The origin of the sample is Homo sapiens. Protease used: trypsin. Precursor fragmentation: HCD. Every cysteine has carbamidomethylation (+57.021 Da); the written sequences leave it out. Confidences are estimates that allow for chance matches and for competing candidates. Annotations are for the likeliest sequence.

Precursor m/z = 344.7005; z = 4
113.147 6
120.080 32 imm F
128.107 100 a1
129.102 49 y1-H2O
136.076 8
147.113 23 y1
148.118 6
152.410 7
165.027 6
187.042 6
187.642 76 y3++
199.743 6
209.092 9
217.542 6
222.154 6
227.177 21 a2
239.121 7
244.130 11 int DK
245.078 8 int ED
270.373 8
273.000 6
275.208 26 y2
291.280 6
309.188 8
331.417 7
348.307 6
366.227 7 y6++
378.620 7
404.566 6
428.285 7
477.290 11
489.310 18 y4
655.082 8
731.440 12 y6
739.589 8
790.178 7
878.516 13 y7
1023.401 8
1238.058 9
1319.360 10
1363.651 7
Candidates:
* (ac)-LVDKFLEDVKK (0.99)
Modifications: acetylation on the N-terminus; Calculated mass: 1374.7759 Da; Precursor mass error: -2.2 ppm; Matched intensity: 66%; Cleavages seen: 6 of 10; Organism: Homo sapiens